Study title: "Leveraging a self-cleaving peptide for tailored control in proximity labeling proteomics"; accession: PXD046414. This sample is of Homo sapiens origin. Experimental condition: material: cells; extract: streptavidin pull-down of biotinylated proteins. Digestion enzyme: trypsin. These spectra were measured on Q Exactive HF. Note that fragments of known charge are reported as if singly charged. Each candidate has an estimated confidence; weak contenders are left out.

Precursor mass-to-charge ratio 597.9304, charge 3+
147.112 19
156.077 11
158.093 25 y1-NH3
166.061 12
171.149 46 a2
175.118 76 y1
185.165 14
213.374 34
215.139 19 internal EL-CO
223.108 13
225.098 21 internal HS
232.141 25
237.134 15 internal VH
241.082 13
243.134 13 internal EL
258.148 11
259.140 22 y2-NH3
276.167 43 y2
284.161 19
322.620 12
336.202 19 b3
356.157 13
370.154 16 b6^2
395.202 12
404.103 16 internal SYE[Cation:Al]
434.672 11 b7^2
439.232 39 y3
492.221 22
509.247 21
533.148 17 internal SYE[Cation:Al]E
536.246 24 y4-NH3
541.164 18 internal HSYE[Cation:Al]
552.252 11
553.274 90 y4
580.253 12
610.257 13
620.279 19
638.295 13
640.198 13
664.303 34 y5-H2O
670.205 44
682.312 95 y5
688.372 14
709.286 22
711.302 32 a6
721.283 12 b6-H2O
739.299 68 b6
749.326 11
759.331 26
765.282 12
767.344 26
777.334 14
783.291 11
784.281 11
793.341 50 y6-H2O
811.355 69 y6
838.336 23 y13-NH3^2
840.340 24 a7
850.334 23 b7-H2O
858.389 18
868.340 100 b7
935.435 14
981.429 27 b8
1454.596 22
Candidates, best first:
* VVHSYEELEENYTR + an aluminium ion in place of three protons (+23.958 Da) (site open) | 90%
Species: Homo sapiens